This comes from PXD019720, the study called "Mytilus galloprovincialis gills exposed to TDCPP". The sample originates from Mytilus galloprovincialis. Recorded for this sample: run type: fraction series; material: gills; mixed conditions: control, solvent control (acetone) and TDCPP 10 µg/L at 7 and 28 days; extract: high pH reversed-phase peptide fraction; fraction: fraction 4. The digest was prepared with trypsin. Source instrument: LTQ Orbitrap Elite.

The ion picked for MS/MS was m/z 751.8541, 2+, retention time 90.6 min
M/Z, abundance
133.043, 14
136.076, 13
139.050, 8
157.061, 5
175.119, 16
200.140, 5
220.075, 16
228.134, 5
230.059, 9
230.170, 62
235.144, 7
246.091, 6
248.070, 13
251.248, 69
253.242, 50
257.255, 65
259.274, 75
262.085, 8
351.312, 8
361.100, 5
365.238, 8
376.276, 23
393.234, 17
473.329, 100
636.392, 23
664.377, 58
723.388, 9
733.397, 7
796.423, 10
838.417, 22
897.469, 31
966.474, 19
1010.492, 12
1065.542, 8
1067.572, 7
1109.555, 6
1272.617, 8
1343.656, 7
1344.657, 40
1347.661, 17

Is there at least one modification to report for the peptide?
Affirmative: carbamidomethylation on C1, carbamidomethylation on C8 and a TMT 6/10/11-plex tag on K11.

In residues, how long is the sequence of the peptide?
It has 11 residues.

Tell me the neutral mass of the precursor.
Subtract 1.00728 from the m/z and multiply the result by 2: 1501.694 Da.

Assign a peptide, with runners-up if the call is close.
1. C[Carbamidomethyl]SMGGITC[Carbamidomethyl]YPK[TMT6plex]	high, 99%

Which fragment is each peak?
376.276 (y1), 473.329 (y2), 636.392 (y3), 796.423 (y4), 897.469 (y5), 1067.572 (y7), 248.070 (b2), 230.059 (b2-H2O), 361.100 (b3-H2O), 133.043 (a1), 220.075 (a2), 228.134 (int(GGI)), 246.091 (int(MGG)), 136.076 (Imm-Y), 230.170 (tag ion)

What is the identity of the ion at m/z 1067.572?
The peak at m/z 1067.572 is y7: the last 7 residues (GITCYPK), charge 1+.